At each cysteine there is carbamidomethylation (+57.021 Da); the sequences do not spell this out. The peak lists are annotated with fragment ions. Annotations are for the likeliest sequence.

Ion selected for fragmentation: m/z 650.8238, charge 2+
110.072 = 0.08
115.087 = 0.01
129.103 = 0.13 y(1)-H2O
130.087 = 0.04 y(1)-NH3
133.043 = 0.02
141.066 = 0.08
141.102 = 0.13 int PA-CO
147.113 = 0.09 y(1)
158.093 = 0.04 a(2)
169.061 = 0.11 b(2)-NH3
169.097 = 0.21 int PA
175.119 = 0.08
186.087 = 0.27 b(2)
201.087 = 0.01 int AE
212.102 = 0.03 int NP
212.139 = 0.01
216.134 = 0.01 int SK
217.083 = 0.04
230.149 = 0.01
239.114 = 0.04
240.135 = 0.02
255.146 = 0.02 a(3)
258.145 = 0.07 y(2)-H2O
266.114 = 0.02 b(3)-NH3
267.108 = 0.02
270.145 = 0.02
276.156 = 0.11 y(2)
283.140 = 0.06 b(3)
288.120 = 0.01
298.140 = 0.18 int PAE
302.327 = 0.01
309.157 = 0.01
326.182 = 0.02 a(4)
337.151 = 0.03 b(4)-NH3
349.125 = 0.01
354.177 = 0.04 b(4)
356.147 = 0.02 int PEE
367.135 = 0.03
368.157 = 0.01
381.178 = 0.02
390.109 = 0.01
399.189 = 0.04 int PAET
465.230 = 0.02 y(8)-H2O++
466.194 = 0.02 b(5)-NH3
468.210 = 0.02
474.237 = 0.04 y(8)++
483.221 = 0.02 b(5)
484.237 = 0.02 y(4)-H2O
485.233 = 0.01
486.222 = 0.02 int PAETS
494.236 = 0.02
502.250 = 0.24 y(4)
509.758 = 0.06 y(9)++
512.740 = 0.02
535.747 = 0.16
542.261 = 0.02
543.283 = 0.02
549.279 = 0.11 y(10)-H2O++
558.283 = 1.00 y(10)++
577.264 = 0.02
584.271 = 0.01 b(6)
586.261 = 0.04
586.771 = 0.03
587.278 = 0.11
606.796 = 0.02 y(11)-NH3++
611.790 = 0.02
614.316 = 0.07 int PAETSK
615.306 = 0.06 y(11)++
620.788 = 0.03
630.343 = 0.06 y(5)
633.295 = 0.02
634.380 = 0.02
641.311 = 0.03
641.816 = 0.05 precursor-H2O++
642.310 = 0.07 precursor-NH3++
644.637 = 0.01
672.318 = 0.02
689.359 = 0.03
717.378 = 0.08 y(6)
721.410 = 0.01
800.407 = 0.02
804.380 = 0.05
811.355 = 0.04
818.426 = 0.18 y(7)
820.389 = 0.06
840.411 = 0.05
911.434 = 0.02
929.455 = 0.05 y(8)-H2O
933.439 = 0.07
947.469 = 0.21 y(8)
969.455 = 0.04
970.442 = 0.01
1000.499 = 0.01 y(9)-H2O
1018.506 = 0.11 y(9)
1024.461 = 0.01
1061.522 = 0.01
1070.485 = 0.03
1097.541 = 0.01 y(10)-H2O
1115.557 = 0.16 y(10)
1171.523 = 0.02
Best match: ANPAETSKPEEK - very high
Precursor error: +1.8 ppm
Matched intensity: 73%
Bond coverage: 10 of 11
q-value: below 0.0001
Observed mass: 1299.633 Da
Order taken from the database: P9-E10

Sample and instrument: The sample analysed here came from Giardia duodenalis assemblage B. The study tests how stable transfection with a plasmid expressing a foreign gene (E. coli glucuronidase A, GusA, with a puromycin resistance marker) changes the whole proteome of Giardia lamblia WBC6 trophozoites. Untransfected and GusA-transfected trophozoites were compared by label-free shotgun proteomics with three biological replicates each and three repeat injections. Sample details: strain: WBC6; material: trophozoites; genotype: wild type (untransfected); medium: modified TYI-S-33. The protease here was trypsin. Instrument: Q Exactive HF; fragmentation: HCD.